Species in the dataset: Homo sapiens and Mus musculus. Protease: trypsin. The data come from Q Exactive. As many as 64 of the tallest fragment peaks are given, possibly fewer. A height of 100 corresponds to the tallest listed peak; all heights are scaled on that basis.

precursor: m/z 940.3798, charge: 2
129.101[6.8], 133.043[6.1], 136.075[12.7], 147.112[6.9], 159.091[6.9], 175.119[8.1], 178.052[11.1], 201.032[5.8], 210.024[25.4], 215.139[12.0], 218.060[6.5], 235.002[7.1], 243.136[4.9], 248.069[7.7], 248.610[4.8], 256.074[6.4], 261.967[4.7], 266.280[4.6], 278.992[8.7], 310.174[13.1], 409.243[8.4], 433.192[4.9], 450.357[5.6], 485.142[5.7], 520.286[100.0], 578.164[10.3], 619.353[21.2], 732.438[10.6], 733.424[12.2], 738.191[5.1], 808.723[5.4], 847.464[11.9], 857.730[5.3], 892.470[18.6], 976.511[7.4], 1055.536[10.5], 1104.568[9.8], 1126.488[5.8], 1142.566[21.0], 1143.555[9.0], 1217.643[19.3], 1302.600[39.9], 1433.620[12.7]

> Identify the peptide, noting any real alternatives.
GC(+57.02)DNMC(+57.02)SYC(+57.02)IVPFTR (0.99)

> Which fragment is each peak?
133.043 imm. C(cam)
136.075 imm. Y
175.119 y(1)
218.060 b(2)
248.069 internal C(+57.02)S
520.286 y(4)
578.164 b(5)
619.353 y(5)
732.438 y(6)
738.191 b(6)
892.470 y(7)
1055.536 y(8)
1142.566 y(9)
1302.600 y(10)
1433.620 y(11)

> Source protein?
Mitochondrial tRNA methylthiotransferase CDK5RAP1 (CDK5RAP1, Q96SZ6, Homo sapiens), residues 257 to 271; it is shared, with other genes numbering 1.

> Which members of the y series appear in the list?
y1, y4, y5, y6, y7, y8, y9, y10 and y11.

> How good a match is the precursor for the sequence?
Expected m/z 940.3833; deviation -3.8 ppm.

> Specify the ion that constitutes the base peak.
The peak at m/z 520.286 belongs to y(4), i.e. the last 4 residues (PFTR), charge 1+.